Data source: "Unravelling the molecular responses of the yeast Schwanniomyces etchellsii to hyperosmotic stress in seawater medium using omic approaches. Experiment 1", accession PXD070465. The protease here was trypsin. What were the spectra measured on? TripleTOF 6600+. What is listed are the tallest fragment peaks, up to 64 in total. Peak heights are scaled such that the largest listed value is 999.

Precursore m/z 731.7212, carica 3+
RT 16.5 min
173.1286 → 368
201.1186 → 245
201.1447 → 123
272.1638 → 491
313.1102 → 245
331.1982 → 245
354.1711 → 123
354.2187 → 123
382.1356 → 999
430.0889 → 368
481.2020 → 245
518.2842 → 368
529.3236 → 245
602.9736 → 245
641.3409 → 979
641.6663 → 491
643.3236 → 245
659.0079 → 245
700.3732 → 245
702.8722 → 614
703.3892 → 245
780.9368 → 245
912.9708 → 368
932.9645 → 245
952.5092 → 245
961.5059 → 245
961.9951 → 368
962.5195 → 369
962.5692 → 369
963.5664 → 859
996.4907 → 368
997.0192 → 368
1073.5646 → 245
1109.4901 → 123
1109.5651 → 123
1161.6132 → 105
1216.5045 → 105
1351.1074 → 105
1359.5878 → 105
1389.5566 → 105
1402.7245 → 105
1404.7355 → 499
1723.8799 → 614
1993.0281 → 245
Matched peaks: 643.3236 (y5) | 1109.5651 (y9) | 1404.7355 (y12 +PVV) | 702.8722 (y12^2+) | 1723.8799 (y15 +YGV) | 912.9708 (y16^2+ +T) | 961.5059 (y17^2+ +P) | 1993.0281 (y18 +A) | 997.0192 (y18^2+) | 272.1638 (b3 +SIA) | 952.5092 (y17-H2O^2+) | 173.1286 (a2)
Peptide: SIAPTYGVPVVLHTDHC(cam)AKK
Certainty: good, 90%
Calculated mass: 2192.1412 Da; Precursor error: +0.3 ppm; Intensity explained: 32%; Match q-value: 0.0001; Neutral mass: 2192.142 Da; Order taken from the database: S1-I2, Y6-V8, P9-V11, L12-D15, H16-K20